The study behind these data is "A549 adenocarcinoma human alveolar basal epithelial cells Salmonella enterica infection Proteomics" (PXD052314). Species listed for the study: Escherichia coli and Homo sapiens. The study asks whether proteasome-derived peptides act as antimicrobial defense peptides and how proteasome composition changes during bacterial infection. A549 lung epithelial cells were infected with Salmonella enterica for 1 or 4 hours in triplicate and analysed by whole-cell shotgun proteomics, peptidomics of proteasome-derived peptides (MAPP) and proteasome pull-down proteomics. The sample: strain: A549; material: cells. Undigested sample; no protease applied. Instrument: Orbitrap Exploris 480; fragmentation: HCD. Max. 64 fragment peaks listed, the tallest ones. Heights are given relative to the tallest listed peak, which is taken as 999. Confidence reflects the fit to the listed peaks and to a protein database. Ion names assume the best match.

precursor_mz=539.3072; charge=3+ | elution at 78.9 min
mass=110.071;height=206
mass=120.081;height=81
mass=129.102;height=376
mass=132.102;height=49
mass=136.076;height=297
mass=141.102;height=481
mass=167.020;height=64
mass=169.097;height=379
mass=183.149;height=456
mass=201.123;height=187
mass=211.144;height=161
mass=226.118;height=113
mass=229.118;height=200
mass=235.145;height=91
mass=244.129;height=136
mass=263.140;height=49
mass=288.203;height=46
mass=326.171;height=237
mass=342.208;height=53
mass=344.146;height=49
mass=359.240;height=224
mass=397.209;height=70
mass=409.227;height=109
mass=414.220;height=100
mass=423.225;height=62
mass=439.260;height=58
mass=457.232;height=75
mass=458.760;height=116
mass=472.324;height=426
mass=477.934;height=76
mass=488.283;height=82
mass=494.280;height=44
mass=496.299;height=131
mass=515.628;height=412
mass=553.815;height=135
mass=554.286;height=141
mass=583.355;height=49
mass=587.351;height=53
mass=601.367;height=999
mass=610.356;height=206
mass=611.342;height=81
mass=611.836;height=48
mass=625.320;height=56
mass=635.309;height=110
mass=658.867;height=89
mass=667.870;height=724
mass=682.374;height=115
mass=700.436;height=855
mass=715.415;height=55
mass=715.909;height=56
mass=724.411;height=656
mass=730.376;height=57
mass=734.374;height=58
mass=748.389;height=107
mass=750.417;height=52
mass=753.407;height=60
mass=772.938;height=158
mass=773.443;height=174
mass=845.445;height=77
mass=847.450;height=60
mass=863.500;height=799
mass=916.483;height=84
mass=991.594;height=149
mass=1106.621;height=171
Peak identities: y1 = 132.102, y2 = 288.203, y3 = 359.240, y4 = 472.324, y5 = 601.367, y6 = 700.436, y7 = 863.500, y8 = 991.594, y8 2+ = 496.299, y9 = 1106.621, y9 2+ = 553.815, y10 2+ = 610.356, y11 2+ = 667.870, y12 2+ = 724.411, y13 2+ = 772.938, y13 3+ = 515.628, b2 = 169.097, b4 = 397.209, b6 = 625.320, b7 = 753.407, b8 = 916.483, y5-H2O = 583.355, y11-H2O 2+ = 658.867, a2 = 141.102, int PL-CO = 183.149, int LD-CO = 201.123, int PL = 211.144, int LD = 229.118, int YV-CO = 235.145, int DK = 244.129, int YV = 263.140, int PLD = 326.171, int DLD = 344.146, int LDLD = 457.232, int PLDLD = 554.286, int PLDLDK = 682.374, Y immonium = 136.076, y13 2+ iso1 = 773.443
Possible peptides: {"APLDLDKYVEIARL": "confident, 99%"}
PTMs: none; Formula: C74H122N18O22; Intensity explained: 81%; Backbone bonds with an ion: 13 of 13; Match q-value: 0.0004; From protein: Serine/threonine-protein phosphatase 6 catalytic subunit (PPP6C, O00743); Taxon: Homo sapiens; Measured neutral mass: 1614.900 Da; Order taken from the database: none